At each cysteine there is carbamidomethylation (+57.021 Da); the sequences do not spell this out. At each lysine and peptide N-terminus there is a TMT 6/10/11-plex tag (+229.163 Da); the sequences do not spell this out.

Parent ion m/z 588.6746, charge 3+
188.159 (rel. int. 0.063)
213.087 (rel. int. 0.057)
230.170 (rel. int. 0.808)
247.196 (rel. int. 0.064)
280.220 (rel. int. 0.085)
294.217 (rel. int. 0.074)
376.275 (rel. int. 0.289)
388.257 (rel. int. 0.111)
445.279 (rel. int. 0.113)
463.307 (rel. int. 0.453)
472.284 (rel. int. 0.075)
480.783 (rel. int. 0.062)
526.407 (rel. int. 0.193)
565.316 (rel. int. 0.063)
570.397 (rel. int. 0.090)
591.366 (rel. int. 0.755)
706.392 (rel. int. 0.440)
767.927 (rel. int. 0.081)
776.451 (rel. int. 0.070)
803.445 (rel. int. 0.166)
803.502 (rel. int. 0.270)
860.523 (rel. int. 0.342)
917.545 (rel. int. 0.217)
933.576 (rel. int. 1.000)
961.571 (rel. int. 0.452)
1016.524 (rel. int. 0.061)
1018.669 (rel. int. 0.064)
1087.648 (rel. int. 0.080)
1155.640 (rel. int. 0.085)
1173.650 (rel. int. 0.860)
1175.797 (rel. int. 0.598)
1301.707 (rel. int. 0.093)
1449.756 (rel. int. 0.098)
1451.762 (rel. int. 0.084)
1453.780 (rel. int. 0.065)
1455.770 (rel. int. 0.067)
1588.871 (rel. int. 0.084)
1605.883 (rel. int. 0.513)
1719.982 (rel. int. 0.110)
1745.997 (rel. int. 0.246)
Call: KGWMPDQSK
Est. probability: 0.65
Competing matches: KGWMDPQSK (prob. 0.05); something unlisted (prob. 0.30)
These differ by one swap of neighbours.
Fragment annotation, assuming the first:
ion	m/z
tag ion	230.17
b1^2+	294.22
y1	376.28
y2	463.31
b4-H2O^2+	472.28
y3	591.37
y4	706.39
y5	803.45
a4	933.58
b4	961.57
b6-H2O	1155.64
b6	1173.65
b7	1301.71

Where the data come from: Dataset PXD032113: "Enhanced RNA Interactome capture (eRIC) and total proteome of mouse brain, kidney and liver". The material is from Mus musculus. Experimental condition: strain: C57BL/6J; genotype: wild type. Digestion was done with trypsin. For these measurements the instrument was Orbitrap Fusion Lumos.